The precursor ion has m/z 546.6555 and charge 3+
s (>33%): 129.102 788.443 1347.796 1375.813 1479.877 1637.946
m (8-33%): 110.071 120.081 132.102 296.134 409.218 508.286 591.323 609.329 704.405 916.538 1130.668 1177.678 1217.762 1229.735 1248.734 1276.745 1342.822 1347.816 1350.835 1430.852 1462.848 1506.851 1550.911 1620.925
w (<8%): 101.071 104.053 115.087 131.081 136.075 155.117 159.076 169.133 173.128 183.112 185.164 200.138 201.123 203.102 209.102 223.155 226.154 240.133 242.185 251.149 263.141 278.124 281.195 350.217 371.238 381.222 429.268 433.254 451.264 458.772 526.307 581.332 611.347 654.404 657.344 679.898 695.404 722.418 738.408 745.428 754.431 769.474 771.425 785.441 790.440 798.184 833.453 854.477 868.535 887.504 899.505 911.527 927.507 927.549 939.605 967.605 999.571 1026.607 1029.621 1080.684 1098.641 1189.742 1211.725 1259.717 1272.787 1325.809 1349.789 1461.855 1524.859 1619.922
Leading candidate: SAHIVTLKNGRVVML
Conf.: 99%
Modified residues: none
Formula: C72H128N22O19S
Intensity explained: 69%
Protein's organism: Bos taurus
Residues whose order the peaks leave open: N9-R11
Assigned peaks:
imm(M) 104.053
imm(H) 110.071
a(2) 131.081
y(1) 132.102
b(2) 159.076
VT-CO internal 173.128
VT-H2O internal 183.112
VT internal 201.123
AH internal 209.102
HI-CO internal 223.155
LK internal 242.185
HI internal 251.149
y(2) 263.141
b(3)-H2O 278.124
b(3) 296.134
HIV internal 350.217
a(4) 381.222
b(4) 409.218
HIVT internal 451.264
y(8)²⁺ 458.772
b(5) 508.286
b(6)-H2O 591.323
b(6) 609.329
b(13)-NH3²⁺ 679.898
b(7)-H2O 704.405
b(7) 722.418
y(7) 788.443
y(8)-NH3 899.505
y(8) 916.538
y(9) 1029.621
y(10) 1130.668
b(11) 1177.678
y(11)-H2O 1211.725
y(11) 1229.735
b(12)-NH3 1259.717
b(12) 1276.745
y(12) 1342.822
a(13) 1347.816
b(13) 1375.813
y(13)-H2O 1461.855
y(13)-NH3 1462.848
y(13) 1479.877
b(14) 1506.851
y(14) 1550.911
precursor 1637.946

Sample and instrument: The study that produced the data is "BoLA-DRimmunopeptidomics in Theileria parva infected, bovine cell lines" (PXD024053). Taxonomy: Bos taurus. Cell lysis, BoLA-I depletion then BoLA-DR immunoaffinity capture (ILA-21), acid elution, RP-HPLC fractionation with odd/even pooling; nanoLC-MS/MS on PepMap C18, HCD top20 on Orbitrap Fusion Lumos or Q Exactive HF-X. No protease was used to prepare these peptides.